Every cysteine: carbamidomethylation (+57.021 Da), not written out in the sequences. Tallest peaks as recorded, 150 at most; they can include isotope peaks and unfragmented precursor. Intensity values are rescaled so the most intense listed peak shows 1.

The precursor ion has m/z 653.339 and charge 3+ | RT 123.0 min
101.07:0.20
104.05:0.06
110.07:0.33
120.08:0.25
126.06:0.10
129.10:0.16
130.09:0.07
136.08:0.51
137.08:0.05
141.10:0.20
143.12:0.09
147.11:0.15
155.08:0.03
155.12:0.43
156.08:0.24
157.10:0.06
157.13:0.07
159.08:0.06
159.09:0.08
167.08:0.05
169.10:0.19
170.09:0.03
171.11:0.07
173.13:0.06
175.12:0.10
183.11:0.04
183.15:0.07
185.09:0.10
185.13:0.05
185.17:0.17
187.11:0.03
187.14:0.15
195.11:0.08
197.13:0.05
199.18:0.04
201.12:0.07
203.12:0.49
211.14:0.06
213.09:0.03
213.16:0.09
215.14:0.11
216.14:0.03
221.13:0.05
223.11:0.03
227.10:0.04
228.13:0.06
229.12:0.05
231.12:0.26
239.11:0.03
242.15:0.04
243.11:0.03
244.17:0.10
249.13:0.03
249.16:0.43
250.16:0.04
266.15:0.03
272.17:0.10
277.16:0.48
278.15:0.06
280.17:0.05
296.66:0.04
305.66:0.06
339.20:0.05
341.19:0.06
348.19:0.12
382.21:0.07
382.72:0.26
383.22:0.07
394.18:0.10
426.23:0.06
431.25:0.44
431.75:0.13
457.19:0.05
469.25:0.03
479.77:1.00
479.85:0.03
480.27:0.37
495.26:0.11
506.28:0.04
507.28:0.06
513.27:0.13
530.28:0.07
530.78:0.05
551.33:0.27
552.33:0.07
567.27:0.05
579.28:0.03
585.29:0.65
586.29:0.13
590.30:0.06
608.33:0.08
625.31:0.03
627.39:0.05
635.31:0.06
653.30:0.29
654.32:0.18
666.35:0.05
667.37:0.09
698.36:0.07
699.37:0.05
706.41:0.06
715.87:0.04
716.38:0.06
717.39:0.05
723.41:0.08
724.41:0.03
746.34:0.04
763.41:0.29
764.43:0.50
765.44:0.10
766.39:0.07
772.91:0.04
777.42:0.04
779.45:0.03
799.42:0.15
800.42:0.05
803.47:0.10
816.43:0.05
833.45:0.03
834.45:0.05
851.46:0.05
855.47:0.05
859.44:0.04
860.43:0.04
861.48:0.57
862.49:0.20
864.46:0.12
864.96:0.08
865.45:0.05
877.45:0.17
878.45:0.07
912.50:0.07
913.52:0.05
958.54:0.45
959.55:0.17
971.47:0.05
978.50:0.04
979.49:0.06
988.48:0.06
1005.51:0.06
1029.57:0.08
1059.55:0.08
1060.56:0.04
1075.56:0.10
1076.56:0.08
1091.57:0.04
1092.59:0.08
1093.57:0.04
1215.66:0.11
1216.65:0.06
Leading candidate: VMPSLGASPLQNPDPIGHK
Probability correct: 90%
Modified residues: none | Elemental formula: C86H140N24O26S | Intensity explained: 20% | Cleavages seen: 10 of 18 | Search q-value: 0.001 | Source protein: Polyamine-transporting ATPase 13A3 (ATP13A3, A0A8V0YNW3) | Species: Gallus gallus | Observed mass: 1956.995 Da | Order not shown by the fragments: V1-M2, P3-L5, G6-S8, P9-L10, P15-I16, G17-H18
Annotated peaks: 101.07 (Q immonium), 104.05 (M immonium), 110.07 (H immonium), 129.10 (y1-H2O), 130.09 (y1-NH3), 147.11 (y1), 203.12 (a2), 231.12 (b2), 341.19 (y3), 382.21 (y7++), 551.33 (y5), 552.33 (y5 isotope), 608.33 (y11++), 666.35 (y6), 715.87 (y14++), 716.38 (y14++ isotope), 763.41 (y7), 855.47 (y17-H2O++), 859.44 (y8-H2O), 860.43 (y8-NH3), 864.46 (y17++), 864.96 (y17++ isotope), 877.45 (y8), 878.45 (y8 isotope), 988.48 (y9-NH3), 1005.51 (y9), 1215.66 (y11)

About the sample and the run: Sample details: organism: Gallus gallus; fraction: high-pH fraction 7. The proteins underwent trypsin digestion. For these measurements the instrument was Q Exactive and fragmentation was done by HCD.